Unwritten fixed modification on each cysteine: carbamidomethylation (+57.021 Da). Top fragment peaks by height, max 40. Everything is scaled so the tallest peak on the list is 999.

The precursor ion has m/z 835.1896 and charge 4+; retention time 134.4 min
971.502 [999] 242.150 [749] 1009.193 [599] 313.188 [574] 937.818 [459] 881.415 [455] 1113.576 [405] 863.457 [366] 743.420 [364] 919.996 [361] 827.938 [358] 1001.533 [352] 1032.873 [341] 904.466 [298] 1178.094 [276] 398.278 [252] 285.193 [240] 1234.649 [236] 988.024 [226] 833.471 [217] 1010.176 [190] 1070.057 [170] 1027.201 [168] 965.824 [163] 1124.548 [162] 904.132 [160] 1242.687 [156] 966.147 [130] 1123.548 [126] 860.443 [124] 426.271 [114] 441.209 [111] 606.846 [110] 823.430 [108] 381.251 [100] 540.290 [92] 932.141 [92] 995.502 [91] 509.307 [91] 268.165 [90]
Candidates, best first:
1. AGLALTTNQLESHYLAGGNVDRVVDANIAAQR [0.90]
Elemental formula: C142H233N45O48; Cleavages seen: 15 of 31; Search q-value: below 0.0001; Protein: Flotillin-like protein FloA (floA, Q99TS3); Protein's organism: Staphylococcus aureus
Peak labels: 743.420: y7, 606.846: y11²⁺, 827.938: y16²⁺, 863.457: y17²⁺, 919.996: y18²⁺, 1001.533: y19²⁺, 1070.057: y20²⁺, 1113.576: y21²⁺, 1178.094: y22²⁺, 1234.649: y23²⁺, 823.430: y23³⁺, 904.132: y25³⁺, 937.818: y26³⁺, 971.502: y27³⁺, 1009.193: y28³⁺, 1032.873: y29³⁺, 242.150: b3, 313.188: b4, 426.271: b5, 509.307: b6-H2O, 285.193: a4, 398.278: a5, 904.466: y25³⁺ iso1

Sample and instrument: organism=Staphylococcus aureus. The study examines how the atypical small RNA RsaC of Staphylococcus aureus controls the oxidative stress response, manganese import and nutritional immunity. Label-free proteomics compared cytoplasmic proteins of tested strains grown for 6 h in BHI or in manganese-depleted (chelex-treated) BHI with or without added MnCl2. The sample was digested using trypsin.